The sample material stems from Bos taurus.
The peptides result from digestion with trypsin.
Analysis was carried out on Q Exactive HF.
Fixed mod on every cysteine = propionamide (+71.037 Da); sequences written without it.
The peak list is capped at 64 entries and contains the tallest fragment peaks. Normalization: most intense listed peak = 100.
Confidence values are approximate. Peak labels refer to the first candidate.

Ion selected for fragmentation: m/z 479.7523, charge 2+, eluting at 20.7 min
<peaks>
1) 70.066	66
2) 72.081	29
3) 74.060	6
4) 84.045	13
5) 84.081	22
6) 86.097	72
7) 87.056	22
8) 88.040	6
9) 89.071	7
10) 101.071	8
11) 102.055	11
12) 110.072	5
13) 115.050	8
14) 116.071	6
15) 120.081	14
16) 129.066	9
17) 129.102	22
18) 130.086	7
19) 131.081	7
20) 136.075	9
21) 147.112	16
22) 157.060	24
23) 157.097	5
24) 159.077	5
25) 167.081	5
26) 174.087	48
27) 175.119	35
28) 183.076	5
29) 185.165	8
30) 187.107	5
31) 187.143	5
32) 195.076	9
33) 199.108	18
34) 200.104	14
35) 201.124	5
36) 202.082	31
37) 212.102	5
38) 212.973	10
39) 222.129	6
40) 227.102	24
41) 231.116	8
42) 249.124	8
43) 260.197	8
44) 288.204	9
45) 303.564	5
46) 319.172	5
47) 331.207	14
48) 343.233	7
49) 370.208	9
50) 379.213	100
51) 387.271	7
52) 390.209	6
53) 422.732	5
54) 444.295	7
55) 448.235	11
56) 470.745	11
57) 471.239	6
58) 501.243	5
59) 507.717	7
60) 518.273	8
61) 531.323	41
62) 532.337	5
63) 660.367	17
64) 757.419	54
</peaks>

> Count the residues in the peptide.
Number of residues: 9.

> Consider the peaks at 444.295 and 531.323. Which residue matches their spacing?
It works out to 87.028, which fits serine (S) (residue mass 87.032).

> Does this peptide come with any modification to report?
No modification to report.

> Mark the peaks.
- 175.119: y1 +R
- 331.207: y3 +GV
- 444.295: y4 +I
- 531.323: y5 +S
- 660.367: y6 +E
- 757.419: y7 +P
- 379.213: y7 2+
- 422.732: y8 2+ +S
- 202.082: b2 +NS
- 370.208: y7-H2O 2+
- 87.056: a1
- 174.087: a2
- 470.745: precursor-H2O 2+
- 471.239: precursor-NH3 2+
- 129.102: int GV-CO
- 157.097: int GV
- 199.108: int PE-CO
- 201.124: int SI
- 227.102: int PE
- 70.066: immonium P
- 72.081: immonium V
- 84.045: immonium E-H2O
- 86.097: immonium L/I
- 102.055: immonium E

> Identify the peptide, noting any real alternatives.
NSPESIGVR
ID confidence: 99%

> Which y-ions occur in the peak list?
y1, y3, y4, y5, y6, y7 and y8.